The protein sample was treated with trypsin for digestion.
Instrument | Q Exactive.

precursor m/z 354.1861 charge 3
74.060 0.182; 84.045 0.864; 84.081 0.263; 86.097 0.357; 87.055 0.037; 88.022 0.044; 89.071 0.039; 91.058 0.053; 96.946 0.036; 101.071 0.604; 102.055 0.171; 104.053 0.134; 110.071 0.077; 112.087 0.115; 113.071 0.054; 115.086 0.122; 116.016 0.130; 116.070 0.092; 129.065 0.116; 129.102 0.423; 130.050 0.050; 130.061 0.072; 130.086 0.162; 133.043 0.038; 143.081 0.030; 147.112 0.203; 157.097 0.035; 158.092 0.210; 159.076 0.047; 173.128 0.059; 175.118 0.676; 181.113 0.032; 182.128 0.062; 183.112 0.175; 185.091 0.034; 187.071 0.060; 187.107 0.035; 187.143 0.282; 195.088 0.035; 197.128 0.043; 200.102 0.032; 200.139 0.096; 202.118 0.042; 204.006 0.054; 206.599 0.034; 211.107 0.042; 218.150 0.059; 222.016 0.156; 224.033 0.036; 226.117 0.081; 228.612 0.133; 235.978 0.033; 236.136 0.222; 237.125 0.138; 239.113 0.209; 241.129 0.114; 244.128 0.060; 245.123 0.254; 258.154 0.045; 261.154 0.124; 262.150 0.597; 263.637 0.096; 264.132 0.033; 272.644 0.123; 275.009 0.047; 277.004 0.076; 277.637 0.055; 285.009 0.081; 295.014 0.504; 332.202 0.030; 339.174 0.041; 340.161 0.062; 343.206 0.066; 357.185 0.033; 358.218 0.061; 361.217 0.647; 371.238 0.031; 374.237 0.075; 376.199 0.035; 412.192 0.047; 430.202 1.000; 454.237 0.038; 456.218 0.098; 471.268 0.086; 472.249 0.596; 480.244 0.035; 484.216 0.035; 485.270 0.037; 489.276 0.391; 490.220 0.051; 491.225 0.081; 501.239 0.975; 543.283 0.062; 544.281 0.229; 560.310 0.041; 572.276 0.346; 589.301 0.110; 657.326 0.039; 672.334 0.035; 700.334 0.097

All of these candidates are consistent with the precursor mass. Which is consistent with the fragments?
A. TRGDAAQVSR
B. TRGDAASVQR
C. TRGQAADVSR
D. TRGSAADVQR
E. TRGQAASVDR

A
Matches (b and y ions) = 12 for A, 8 for B, 7 for C, 6 for D and 4 for E.

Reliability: almost certain
Ion assignments: a1 = 74.060, Q-NH3 immonium = 84.045, Q immonium = 101.071, R-NH3 immonium = 112.087, internal-AA-CO = 115.086, internal-AA = 143.081, b3^2 = 158.092, internal-DA-CO = 159.076, y1 = 175.118, y3^2 = 181.113, internal-DA = 187.071, internal-VS = 187.107, internal-AQ = 200.102, b4-H2O^2 = 206.599, y4-H2O^2 = 236.136, b2-NH3 = 241.129, y2-NH3 = 245.123, b2 = 258.154, y2 = 262.150, b6-H2O^2 = 277.637, y3-H2O = 343.206, y3 = 361.217, b4-H2O = 412.192, b4 = 430.202, y4-H2O = 471.268, y4-NH3 = 472.249, b5-NH3 = 484.216, y4 = 489.276, b5 = 501.239, y5-NH3 = 543.283, a6 = 544.281, y5 = 560.310, b6 = 572.276, b7 = 700.334